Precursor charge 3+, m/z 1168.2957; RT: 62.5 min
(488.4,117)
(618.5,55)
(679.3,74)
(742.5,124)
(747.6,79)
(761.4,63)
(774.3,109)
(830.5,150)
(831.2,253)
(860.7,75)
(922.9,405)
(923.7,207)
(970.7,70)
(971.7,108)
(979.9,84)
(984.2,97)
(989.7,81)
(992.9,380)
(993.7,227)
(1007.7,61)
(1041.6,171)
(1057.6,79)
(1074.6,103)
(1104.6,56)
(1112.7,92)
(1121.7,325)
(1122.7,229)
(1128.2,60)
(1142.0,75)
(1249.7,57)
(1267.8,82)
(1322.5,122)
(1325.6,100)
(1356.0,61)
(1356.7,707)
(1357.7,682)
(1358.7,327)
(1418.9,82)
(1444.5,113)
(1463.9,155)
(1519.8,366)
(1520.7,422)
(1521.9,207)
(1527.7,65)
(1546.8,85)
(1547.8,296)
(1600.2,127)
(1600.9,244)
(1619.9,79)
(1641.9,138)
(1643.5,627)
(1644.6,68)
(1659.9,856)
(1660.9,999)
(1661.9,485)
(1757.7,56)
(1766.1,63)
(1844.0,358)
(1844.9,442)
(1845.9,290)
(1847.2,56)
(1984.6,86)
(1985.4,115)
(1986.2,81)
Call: [iTRAQ8plex]-TVLELM[Oxidation]NPEAQLPQVYPFAADLYQK[iTRAQ8plex] (prob. 99%)
Theoretical neutral mass: 3501.8679 Da; Precursor mass error: -0.8 ppm; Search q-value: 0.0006
Identified fragments:
618.5: b3
679.3: y9^2
742.5: y3
747.6: b4
830.5: b12^2
860.7: b5
922.9: y13^2
989.7: b6-H2O
992.9: b15^2
1007.7: b6
1041.6: y6
1104.6: b7-NH3
1112.7: y7
1121.7: b7
1322.5: y20^2
1356.7: y9
1357.7: y9 iso1
1418.9: b10
1519.8: y10
1520.7: y10 iso1
1546.8: b11
1600.9: y11-H2O
1641.9: b12-H2O
1659.9: b12
1660.9: b12 iso1
1844.0: y13
1844.9: y13 iso1

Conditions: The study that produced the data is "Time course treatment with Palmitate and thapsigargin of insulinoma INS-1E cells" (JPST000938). Taxon: Rattus rattus. Experimental condition: material: INS-1E insulinoma cells; strain: INS-1E. Proteins were cut into peptides with trypsin. Acquisition: CID on LTQ Orbitrap Velos. Fragment tolerance: 0.5 m/z.